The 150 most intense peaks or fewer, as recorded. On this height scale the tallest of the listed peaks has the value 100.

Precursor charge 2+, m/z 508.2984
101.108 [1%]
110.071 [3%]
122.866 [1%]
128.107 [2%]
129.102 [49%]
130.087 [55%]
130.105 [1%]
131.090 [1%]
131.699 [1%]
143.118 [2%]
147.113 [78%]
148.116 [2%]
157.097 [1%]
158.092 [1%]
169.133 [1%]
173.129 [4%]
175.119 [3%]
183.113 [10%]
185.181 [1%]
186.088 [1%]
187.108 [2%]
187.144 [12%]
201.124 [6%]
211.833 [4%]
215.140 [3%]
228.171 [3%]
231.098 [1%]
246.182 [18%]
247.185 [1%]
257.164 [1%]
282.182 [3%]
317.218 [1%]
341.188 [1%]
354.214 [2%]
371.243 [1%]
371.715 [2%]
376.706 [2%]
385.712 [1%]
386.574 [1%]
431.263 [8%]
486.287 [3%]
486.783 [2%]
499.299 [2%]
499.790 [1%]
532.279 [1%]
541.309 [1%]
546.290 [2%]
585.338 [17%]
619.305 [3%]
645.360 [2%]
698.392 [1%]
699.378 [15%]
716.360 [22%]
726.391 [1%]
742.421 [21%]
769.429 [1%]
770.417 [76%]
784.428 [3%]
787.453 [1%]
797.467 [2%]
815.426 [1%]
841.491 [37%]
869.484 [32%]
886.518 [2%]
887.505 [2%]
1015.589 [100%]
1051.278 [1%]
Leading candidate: TLRVDGGAVK, firm
Modifications: none
Calculated mass: 1014.5822 Da
Precursor mass error: +0.1 ppm
Bond coverage: 7 of 9
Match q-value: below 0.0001
Protein match: Glycerol kinase (glpK, P18157)
Position in protein: 404-413
Order not shown by the fragments: T1-L2
Peaks accounted for:
ion	m/z
y1	147.11
y2	246.18
y3	317.22
y5	431.26
y6	546.29
y7	645.36
b2	215.14
b3	371.24
b5	585.34
b7	699.38
b8	770.42
b8(2+)	385.71
b9	869.48
y1-H2O	129.10
y1-NH3	130.09
y2-H2O	228.17
y8-NH3	784.43
b3-NH3	354.21
b7-H2O(2+)	341.19
b8-H2O(2+)	376.71
a2	187.14
a8	742.42
a9	841.49
prec-H2O(2+)	499.30
prec-NH3(2+)	499.79
prec	1015.59
int. GGA	186.09
imm K	101.11
y1-H2O isotope	130.11
y1-NH3 isotope	131.09
y1 isotope	148.12
y2 isotope	247.19

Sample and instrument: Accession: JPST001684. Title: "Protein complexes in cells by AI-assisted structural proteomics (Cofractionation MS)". This one is from Bacillus subtilis subsp. subtilis str. 168. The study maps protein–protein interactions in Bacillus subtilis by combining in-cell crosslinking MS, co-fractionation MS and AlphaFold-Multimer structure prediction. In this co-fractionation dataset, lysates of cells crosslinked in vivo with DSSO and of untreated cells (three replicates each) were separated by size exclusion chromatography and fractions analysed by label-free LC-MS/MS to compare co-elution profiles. Sample details: strain: 168. Digest: trypsin. The instrument used was Q Exactive.